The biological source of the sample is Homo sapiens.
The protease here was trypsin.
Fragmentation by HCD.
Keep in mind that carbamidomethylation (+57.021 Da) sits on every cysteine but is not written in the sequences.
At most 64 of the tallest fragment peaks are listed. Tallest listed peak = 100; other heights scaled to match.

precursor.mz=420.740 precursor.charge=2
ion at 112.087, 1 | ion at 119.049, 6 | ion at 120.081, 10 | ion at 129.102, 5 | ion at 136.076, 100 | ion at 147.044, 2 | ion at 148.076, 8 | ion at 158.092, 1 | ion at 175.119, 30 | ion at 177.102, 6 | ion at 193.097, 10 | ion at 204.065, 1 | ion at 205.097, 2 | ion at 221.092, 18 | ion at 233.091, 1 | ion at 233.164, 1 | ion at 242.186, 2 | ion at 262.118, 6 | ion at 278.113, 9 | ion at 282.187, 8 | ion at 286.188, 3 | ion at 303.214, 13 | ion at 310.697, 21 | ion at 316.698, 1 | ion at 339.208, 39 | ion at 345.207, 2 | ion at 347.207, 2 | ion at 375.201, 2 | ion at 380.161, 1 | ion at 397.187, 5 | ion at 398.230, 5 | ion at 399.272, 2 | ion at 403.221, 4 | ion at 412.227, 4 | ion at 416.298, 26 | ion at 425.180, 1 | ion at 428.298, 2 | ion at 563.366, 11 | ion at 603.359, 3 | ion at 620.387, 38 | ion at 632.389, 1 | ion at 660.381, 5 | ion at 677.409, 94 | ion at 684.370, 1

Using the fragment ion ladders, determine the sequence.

The precursor sits at m/z 420.740 with charge 2+, so the neutral mass is 839.465 Da.

From the C-terminus, the y series, with water plus one proton (19.018) as its origin:
y1 175.119: +156.101 = R
y2 303.214: +128.095 = K
y3 416.298: +113.084 = L/I
y4 563.366: +147.068 = F
y5 620.387: +57.021 = G
y6 677.409: +57.022 = G
Delta (MH+ - last y): 163.06 = Y

b ladder, read from the N-terminal end, beginning with a proton (1.007):
b2 221.092: +220.085 = maybe G + Y; order not shown
b3 278.113: +57.021 = G
b4 425.180: +147.067 = F
Subtract the last b ion from the whole peptide (MH+, less water): 397.28 = a gap that this step does not resolve

So the match is YGGFLKR, and its mass works out to 839.465 Da. Caveat: nothing in these steps tells L from I.

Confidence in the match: near certain, 99%
Peak labels: [(175.119, "y1 +R"), (303.214, "y2 +K"), (416.298, "y3 +L"), (563.366, "y4 +F"), (282.187, "y4++"), (620.387, "y5 +G"), (310.697, "y5++"), (677.409, "y6 +G"), (339.208, "y6++"), (221.092, "b2 +YG"), (278.113, "b3 +G"), (425.180, "b4 +F"), (158.092, "y1-NH3"), (286.188, "y2-NH3"), (399.272, "y3-NH3"), (603.359, "y5-NH3"), (660.381, "y6-NH3"), (193.097, "a2"), (397.187, "a4"), (412.227, "parent-NH3++"), (177.102, "internal-GF-CO"), (205.097, "internal-GF"), (242.186, "internal-LK"), (262.118, "internal-GGF"), (375.201, "internal-GGFL"), (112.087, "Imm-R-NH3"), (120.081, "Imm-F"), (136.076, "Imm-Y")]